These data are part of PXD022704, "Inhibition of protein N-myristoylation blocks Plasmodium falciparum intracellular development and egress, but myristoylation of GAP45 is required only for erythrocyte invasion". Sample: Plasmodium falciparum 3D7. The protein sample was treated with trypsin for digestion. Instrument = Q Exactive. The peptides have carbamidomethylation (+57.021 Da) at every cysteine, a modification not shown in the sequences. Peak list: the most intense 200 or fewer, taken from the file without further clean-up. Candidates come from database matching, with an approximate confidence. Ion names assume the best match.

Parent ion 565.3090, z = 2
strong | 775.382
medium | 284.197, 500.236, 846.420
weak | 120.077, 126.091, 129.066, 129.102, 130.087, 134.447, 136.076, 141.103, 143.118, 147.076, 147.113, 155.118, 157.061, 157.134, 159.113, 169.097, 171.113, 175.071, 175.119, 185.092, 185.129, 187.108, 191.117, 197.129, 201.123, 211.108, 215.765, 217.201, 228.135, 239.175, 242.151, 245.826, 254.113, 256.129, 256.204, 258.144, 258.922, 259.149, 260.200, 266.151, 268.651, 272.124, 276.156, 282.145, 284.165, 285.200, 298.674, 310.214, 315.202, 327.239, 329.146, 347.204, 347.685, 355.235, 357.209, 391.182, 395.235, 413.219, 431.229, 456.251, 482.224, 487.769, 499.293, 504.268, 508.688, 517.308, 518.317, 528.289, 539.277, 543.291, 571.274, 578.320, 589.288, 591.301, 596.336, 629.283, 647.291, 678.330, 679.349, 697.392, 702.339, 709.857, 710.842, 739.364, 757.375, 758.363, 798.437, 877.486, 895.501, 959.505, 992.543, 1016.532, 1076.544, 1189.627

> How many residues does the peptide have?
The peptide has 11 residues.

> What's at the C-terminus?
Lysine [K].

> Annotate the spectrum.
147.11 -> y1 +K, 276.16 -> y2 +E, 391.18 -> y3 +D, 504.27 -> y4 +I, 591.30 -> y5 +S, 678.33 -> y6 +S, 775.38 -> y7 +P, 846.42 -> y8 +A, 959.51 -> y9 +L, 1016.53 -> y10 +G, 171.11 -> b2 +LG, 284.20 -> b3 +L, 355.24 -> b4 +A, 129.10 -> y1-H2O, 130.09 -> y1-NH3, 258.14 -> y2-H2O, 757.38 -> y7-H2O, 758.36 -> y7-NH3, 143.12 -> a2, 256.20 -> a3, 327.24 -> a4, 141.10 -> internal-AP-CO, 147.08 -> internal-SS-CO, 157.06 -> internal-SS-H2O, 157.13 -> internal-LA-CO, 169.10 -> internal-AP, 175.07 -> internal-SS, 185.09 -> internal-PS, 185.13 -> internal-LA, 201.12 -> internal-SI, 242.15 -> internal-GLA, 254.11 -> internal-PSS-H2O, 256.13 -> internal-APS, 272.12 -> internal-PSS, 500.24 -> internal-PSSID, 629.28 -> internal-PSSIDE, 259.15 -> y2-H2O M+1, 285.20 -> b3 M+1

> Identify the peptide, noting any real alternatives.
LGLAPSSIDEK (very strong, 99%)

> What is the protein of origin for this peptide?
Calmodulin (PF3D7_1246400, Q8I4W8), residues 102 to 112.

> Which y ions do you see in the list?
y1, y2, y3, y4, y5, y6, y7, y8, y9 and y10.